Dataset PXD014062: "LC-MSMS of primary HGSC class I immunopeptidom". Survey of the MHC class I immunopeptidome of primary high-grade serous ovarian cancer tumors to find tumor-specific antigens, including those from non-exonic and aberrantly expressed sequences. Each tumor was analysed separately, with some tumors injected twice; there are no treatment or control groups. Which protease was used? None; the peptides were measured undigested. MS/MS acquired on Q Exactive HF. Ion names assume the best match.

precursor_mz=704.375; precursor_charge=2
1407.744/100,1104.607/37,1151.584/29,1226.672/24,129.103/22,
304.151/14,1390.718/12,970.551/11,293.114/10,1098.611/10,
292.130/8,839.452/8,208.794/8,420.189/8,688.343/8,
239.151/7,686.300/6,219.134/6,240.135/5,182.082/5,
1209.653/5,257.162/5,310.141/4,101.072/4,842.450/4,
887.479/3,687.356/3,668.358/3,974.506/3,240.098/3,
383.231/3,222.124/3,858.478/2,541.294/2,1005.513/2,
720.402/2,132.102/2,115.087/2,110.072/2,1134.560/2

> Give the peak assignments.
ion	m/z
y1 +Y	182.08
y2 +Q	310.14
y5 +HIQ	688.34
y9	1151.58
b2 +KQ	257.16
b6	720.40
b8 +HI	970.55
b9 +Q	1098.61
b10 +Q	1226.67
y2-H2O	292.13
y2-NH3	293.11
y3-H2O	420.19
y9-NH3	1134.56
b2-H2O	239.15
b2-NH3	240.14
b7-H2O	839.45
b9-NH3(2+)	541.29
parent	1407.74
Q immonium	101.07
H immonium	110.07

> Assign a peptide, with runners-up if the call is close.
KQFSTKHIQQY
P(correct): 99%

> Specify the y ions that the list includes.
y1, y2, y5 and y9.

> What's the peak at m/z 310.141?
What appears at m/z 310.141 is y2, namely the last 2 residues (QY), charge 1+.

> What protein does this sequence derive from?
Schlafen family member 13 (SLFN13, Q68D06), residues 215 to 225.

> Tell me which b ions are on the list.
b2, b6, b8, b9 and b10.